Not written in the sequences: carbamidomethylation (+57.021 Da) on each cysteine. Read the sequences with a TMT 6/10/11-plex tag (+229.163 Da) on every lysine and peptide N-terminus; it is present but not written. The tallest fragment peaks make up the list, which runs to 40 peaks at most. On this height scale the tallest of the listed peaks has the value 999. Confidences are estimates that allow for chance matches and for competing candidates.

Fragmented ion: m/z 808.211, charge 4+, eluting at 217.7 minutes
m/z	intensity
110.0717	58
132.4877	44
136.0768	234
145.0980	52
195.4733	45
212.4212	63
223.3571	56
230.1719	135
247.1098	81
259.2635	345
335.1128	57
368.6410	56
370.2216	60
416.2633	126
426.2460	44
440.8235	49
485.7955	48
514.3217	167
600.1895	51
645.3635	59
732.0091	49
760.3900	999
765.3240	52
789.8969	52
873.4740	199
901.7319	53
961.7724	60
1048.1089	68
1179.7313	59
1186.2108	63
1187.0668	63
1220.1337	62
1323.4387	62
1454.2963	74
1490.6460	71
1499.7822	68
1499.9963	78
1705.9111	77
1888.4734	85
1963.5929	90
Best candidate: AGGVMDIYTALQEVLKTSLIHDGLAR
Probability: 0.60
Measured neutral mass: 3228.815 Da
What each peak is:
416.2633  y(4)
514.3217  b(4)
645.3635  b(5)
760.3900  b(6)
873.4740  b(7)
110.0717  imm H
136.0768  imm Y
230.1719  cleaved tag

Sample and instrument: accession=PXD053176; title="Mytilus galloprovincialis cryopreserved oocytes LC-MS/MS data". The biological material was derived from Mytilus galloprovincialis. Sample details: material: oocytes; multiplexed conditions: seawater control, DMSO 1.5 M, ethylene glycol 1.5 M, each cryoprotectant with flash freezing or monitored slow freezing; fraction: 8. The digesting enzyme was trypsin. Recorded on LTQ Orbitrap Elite.